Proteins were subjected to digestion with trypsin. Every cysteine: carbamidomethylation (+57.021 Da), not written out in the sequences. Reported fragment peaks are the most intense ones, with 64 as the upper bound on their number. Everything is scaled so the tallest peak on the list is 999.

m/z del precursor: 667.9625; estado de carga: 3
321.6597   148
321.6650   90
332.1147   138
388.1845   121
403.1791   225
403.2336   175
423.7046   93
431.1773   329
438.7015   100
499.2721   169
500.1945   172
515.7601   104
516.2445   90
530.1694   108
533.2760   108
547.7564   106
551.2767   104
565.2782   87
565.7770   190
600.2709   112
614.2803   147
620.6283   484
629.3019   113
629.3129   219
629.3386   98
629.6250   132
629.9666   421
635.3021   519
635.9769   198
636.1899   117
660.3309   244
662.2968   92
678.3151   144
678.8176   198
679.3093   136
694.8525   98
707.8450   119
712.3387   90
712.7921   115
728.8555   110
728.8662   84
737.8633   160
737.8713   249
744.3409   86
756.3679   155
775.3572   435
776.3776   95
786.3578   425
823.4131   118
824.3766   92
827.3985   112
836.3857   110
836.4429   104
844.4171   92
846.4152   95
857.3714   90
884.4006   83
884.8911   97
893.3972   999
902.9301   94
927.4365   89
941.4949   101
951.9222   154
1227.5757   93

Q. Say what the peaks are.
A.
y15^2 893.40
parent-H3PO4^3 635.30
b7 775.36
y13^2 786.36
b4 431.18
y5 660.33
y11-H3PO4^2 629.31
y11^2 iso1 678.82
y3 403.23
b5-H2O 500.19
y10^2 614.28
y11^2 678.32
b3 332.11
b7^2 388.18
y8-H2O 941.49
b8^2 438.70
y15-NH3^2 884.89
y7 846.42
y7^2 423.70
parent-NH3^3 662.30
y15-H3PO4^2 844.42
y5-H2O^2 321.67
b11-H3PO4^2 565.28
y15-H2O^2 884.40

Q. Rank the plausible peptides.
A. TDDVSEKTS[+79.9663]LADQEEVR, 0.85; alternatively TDDVSEKT[+79.9663]SLADQEEVR, 0.15
Too few site-determining ions to place the modification firmly.